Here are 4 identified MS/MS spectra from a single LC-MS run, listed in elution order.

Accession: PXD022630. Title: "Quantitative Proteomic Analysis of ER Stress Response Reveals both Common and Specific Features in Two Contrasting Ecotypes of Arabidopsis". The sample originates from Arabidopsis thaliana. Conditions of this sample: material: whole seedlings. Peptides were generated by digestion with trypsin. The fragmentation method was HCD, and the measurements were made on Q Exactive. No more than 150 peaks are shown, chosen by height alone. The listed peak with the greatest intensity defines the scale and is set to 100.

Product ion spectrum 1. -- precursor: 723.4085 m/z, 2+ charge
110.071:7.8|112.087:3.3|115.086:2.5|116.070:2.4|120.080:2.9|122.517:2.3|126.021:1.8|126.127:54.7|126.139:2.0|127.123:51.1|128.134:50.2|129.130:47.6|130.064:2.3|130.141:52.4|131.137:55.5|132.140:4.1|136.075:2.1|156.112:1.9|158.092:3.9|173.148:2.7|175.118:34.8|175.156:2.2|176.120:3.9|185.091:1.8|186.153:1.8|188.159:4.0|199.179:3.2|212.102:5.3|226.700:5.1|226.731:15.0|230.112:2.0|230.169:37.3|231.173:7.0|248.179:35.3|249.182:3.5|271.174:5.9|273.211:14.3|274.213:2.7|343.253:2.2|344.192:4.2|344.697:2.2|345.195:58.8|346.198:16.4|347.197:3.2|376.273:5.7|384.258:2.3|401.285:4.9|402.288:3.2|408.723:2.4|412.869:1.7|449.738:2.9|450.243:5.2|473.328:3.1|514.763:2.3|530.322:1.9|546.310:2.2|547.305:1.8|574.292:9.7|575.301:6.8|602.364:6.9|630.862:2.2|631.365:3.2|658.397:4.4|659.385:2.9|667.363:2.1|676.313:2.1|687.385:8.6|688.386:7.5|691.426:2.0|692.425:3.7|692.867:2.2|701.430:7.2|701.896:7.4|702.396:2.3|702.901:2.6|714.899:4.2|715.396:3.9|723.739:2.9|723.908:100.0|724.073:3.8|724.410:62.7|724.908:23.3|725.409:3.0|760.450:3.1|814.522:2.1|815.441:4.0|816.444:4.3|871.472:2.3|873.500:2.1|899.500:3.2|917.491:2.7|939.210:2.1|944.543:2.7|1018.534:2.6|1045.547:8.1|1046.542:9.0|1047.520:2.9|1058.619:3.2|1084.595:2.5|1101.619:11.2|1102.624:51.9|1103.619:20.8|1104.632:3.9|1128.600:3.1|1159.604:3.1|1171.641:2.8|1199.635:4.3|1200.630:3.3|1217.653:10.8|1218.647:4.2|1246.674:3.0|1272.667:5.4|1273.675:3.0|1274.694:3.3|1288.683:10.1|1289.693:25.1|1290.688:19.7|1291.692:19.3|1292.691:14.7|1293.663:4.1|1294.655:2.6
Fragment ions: 175.118 = y1 +R; 401.285 = y3 +LI; 530.322 = y4 +E; 631.365 = y5 +T; 1101.619 = y10; 345.195 = b1 +(tmt)-N(deam); 574.292 = b4 +GTA; 687.385 = b5 +L; 815.441 = b6 +Q; 158.092 = y1-NH3; 271.174 = y2-NH3; 384.258 = y3-NH3; 1084.595 = y10-NH3; 546.310 = a4; 659.385 = a5; 714.899 = precursor-NH3++; 212.102 = int(GTA-H2O); 230.112 = int(GTA); 112.087 = imm(R-NH3); 230.169 = cleaved tag; 126.127 = reporter ion; 127.123 = reporter ion; 128.134 = reporter ion; 129.130 = reporter ion; 130.141 = reporter ion; 131.137 = reporter ion; 132.140 = reporter ion iso1; 176.120 = y1 iso1; 231.173 = cleaved tag iso1; 346.198 = b1 iso1; 347.197 = b1 iso2; 575.301 = b4 iso1; 688.386 = b5 iso1; 715.396 = precursor-NH3++ iso1
Ranked matches:
- (tmt)-N(deam)GTALQTELIR | 99%
Modified residues: a TMT 6/10/11-plex tag on the N-terminus and deamidation on N1; Precursor mass error: -4.4 ppm

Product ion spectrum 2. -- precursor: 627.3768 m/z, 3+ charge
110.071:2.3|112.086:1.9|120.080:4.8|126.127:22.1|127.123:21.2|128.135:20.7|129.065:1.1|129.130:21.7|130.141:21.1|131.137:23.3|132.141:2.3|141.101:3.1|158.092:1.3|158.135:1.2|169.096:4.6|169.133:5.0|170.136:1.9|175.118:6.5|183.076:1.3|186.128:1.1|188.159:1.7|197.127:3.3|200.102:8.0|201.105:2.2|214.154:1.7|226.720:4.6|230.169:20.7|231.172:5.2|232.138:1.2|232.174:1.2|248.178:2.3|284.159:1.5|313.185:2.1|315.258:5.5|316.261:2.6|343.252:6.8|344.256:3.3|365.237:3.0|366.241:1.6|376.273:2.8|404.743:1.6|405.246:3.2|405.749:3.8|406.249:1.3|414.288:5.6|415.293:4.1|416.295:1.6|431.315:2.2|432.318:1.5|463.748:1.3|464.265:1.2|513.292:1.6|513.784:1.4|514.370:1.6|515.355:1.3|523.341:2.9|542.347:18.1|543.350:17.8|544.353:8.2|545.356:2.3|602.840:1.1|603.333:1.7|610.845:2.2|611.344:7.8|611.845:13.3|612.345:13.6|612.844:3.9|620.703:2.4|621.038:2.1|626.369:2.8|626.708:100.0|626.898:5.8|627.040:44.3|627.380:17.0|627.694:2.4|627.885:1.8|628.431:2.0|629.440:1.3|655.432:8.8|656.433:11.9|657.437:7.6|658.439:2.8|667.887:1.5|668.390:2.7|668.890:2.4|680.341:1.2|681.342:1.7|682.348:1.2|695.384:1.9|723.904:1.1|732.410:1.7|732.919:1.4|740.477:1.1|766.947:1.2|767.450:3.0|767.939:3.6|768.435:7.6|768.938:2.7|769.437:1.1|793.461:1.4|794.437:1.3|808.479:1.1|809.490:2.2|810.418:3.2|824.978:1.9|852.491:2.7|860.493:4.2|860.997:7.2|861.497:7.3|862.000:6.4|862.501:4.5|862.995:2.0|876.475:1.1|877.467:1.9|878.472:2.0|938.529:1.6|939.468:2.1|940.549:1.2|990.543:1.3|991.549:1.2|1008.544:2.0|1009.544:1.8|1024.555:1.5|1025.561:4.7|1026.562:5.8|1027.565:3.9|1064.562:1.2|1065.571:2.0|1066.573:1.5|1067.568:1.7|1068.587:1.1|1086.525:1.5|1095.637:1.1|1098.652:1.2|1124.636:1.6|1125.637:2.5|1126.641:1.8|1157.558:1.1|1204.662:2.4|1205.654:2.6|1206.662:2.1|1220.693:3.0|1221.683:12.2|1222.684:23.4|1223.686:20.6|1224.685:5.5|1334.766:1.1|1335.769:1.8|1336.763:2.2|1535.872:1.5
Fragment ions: 376.273 = y1 +K(tmt); 523.341 = y2 +F; 1124.636 = y7; 1221.683 = y8 +P; 611.344 = y8++; 1334.766 = y9 +L; 667.887 = y9++; 732.410 = y10++ +E; 767.939 = y11++ +A; 343.252 = b1 +(tmt)-L; 414.288 = b2 +A; 1204.662 = y8-NH3; 602.840 = y8-NH3++; 723.904 = y10-NH3++; 1336.763 = b10-H2O; 315.258 = a1; 620.703 = precursor-NH3+++; 626.369 = precursor+++; 120.080 = imm(F); 230.169 = cleaved tag; 126.127 = reporter ion; 127.123 = reporter ion; 128.135 = reporter ion; 129.130 = reporter ion; 130.141 = reporter ion; 131.137 = reporter ion; 132.141 = reporter ion iso1; 231.172 = cleaved tag iso1; 232.174 = cleaved tag iso2; 316.261 = a1 iso1; 344.256 = b1 iso1; 603.333 = y8-NH3++ iso1; 611.845 = y8++ iso1; 612.345 = y8++ iso2; 612.844 = y8++ iso3; 621.038 = precursor-NH3+++ iso1; 626.708 = precursor+++ iso1; 627.040 = precursor+++ iso2; 627.380 = precursor+++ iso3; 668.390 = y9++ iso1; 668.890 = y9++ iso2; 732.919 = y10++ iso1; 768.435 = y11++ iso1; 768.938 = y11++ iso2; 769.437 = y11++ iso3; 1125.637 = y7 iso1; 1126.641 = y7 iso2; 1205.654 = y8-NH3 iso1; 1206.662 = y8-NH3 iso2; 1222.684 = y8 iso1; 1223.686 = y8 iso2; 1224.685 = y8 iso3; 1335.769 = y9 iso1
Ranked matches:
- (tmt)-LAELPINC(cam)TLFK(tmt) via the M+3 peak | 90%
Modified residues: a TMT 6/10/11-plex tag on the N-terminus, carbamidomethylation on C8 and a TMT 6/10/11-plex tag on K12

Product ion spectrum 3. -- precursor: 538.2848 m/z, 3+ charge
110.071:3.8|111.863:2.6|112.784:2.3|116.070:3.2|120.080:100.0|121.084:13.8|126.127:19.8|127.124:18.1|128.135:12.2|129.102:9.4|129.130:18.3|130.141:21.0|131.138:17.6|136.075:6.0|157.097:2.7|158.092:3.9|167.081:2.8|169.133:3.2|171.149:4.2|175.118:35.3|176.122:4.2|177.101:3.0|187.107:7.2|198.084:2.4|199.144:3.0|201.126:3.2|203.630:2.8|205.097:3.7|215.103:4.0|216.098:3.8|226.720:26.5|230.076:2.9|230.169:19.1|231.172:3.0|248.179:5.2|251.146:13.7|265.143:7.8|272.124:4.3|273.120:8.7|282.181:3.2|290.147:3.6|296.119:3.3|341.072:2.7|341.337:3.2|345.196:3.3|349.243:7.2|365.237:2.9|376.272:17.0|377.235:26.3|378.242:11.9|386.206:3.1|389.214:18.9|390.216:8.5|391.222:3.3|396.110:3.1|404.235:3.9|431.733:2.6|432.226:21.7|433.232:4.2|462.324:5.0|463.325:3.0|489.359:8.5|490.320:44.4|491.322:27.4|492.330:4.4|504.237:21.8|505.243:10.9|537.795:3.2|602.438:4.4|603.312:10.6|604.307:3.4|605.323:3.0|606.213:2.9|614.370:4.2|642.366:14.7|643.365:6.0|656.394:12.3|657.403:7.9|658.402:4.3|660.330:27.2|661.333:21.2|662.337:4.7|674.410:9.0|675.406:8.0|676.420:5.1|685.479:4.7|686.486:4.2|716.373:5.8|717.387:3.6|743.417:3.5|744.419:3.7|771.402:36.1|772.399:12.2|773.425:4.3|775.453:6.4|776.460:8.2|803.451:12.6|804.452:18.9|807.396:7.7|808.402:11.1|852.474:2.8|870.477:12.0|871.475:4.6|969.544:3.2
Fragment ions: 175.118 = y1 +R; 290.147 = y2 +D; 389.214 = y3 +V; 504.237 = y4 +D; 603.312 = y5 +V; 660.330 = y6 +G; 807.396 = y7 +F; 377.235 = b1 +(tmt)-F; 490.320 = b2 +L; 674.410 = b4 +PS; 803.451 = b5 +E; 158.092 = y1-NH3; 273.120 = y2-NH3; 656.394 = b4-H2O; 349.243 = a1; 462.324 = a2; 775.453 = a5; 129.102 = int(GV-CO); 157.097 = int(GV); 177.101 = int(FG-CO); 187.107 = int(VD-CO); 205.097 = int(FG); 215.103 = int(VD); 272.124 = int(GVD); 120.080 = imm(F); 230.169 = cleaved tag; 126.127 = reporter ion; 127.124 = reporter ion; 128.135 = reporter ion; 129.130 = reporter ion; 130.141 = reporter ion; 131.138 = reporter ion; 121.084 = imm(F) iso1; 176.122 = y1 iso1; 231.172 = cleaved tag iso1; 378.242 = b1 iso1; 390.216 = y3 iso1; 391.222 = y3 iso2; 463.325 = a2 iso1; 491.322 = b2 iso1; 492.330 = b2 iso2; 505.243 = y4 iso1; 604.307 = y5 iso1; 657.403 = b4-H2O iso1; 658.402 = b4-H2O iso2; 661.333 = y6 iso1; 662.337 = y6 iso2; 675.406 = b4 iso1; 676.420 = b4 iso2; 776.460 = a5 iso1; 804.452 = b5 iso1; 808.402 = y7 iso1
Ranked matches:
- (tmt)-FLPSEFGVDVDR via the M+3 peak | 99%
Modified residues: a TMT 6/10/11-plex tag on the N-terminus

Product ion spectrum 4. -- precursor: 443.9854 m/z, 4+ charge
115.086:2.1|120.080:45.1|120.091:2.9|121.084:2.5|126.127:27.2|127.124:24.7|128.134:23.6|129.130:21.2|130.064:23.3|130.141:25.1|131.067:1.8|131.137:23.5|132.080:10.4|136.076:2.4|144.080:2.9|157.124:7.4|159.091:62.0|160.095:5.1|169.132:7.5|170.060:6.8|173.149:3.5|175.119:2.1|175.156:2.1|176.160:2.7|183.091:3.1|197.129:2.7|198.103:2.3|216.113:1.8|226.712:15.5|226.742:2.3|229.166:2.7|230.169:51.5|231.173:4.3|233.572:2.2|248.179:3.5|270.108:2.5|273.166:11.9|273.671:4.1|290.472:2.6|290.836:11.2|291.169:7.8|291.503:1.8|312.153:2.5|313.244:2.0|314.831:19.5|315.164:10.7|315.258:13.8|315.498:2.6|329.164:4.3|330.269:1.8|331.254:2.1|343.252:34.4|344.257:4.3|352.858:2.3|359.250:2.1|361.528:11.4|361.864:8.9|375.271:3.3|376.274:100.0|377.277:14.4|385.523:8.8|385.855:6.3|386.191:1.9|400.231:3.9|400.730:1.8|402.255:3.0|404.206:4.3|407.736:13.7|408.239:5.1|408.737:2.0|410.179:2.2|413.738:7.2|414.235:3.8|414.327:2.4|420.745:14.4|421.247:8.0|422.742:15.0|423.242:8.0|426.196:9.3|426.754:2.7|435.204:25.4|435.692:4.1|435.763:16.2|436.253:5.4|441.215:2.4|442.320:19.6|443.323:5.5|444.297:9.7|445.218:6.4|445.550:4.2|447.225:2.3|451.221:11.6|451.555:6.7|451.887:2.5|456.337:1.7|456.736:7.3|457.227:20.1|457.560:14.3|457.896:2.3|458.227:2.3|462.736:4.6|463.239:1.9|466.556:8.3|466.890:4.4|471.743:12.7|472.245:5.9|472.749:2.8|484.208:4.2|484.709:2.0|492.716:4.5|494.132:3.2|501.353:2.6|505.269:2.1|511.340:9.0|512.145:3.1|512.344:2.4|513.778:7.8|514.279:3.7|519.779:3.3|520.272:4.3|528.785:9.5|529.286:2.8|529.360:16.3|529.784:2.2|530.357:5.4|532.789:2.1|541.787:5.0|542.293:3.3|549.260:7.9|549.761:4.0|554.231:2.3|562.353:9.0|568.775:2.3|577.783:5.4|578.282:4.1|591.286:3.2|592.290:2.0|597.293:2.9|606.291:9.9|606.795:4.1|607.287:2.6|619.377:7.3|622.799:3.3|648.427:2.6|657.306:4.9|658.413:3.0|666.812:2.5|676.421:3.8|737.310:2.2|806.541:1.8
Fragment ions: 376.274 = y1 +K(tmt); 562.353 = y2 +W; 619.377 = y3 +G; 492.716 = y6++ +D(ca)PD; 549.260 = y7++ +L; 622.799 = y8++ +F; 343.252 = b1 +(tmt)-I; 442.320 = b2 +V; 529.360 = b3 +S; 676.421 = b4 +F; 359.250 = y1-NH3; 273.166 = y2-NH3++; 484.208 = y6-NH3++; 657.306 = y9-H2O++; 511.340 = b3-H2O; 658.413 = b4-H2O; 315.258 = a1; 414.327 = a2; 501.353 = a3; 648.427 = a4; 270.108 = int(PDG); 120.080 = imm(F); 159.091 = imm(W); 230.169 = cleaved tag; 126.127 = reporter ion; 127.124 = reporter ion; 128.134 = reporter ion; 129.130 = reporter ion; 130.141 = reporter ion; 131.137 = reporter ion; 121.084 = imm(F) iso1; 160.095 = imm(W) iso1; 231.173 = cleaved tag iso1; 273.671 = y2-NH3++ iso1; 344.257 = b1 iso1; 377.277 = y1 iso1; 443.323 = b2 iso1; 484.709 = y6-NH3++ iso1; 512.344 = b3-H2O iso1; 530.357 = b3 iso1; 549.761 = y7++ iso1
Ranked matches:
- (tmt)-IVSFLDPDGWK(tmt) with a calcium ion in place of two protons (+37.947 Da) (unlocalised) | 90%